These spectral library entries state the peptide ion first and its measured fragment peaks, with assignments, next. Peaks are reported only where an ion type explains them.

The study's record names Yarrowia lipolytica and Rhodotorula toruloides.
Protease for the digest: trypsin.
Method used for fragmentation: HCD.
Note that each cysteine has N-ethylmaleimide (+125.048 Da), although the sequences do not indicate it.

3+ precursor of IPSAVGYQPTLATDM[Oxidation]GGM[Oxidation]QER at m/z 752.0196
175.1193 26 <y1>
349.1496 19 <internal-GYQ>
355.1974 24 <internal-PSAV>
468.2863 29 <b5>
611.7750 18 <y11-H2O++>
636.2809 21 <y5>
688.3611 33 <b7>
693.3008 58 <y6>
776.3419 23 <y7-CH4SO>
816.4272 100 <b8>
840.3293 27 <y7>
955.3674 41 <y8>
992.4167 43 <y9-CH4SO>
996.5162 50 <b10-H2O>
1014.5324 45 <b10>
1056.4139 63 <y9>
1127.4261 27 <y10>
1240.5116 21 <y11>
Estimated confidence: firm, 99%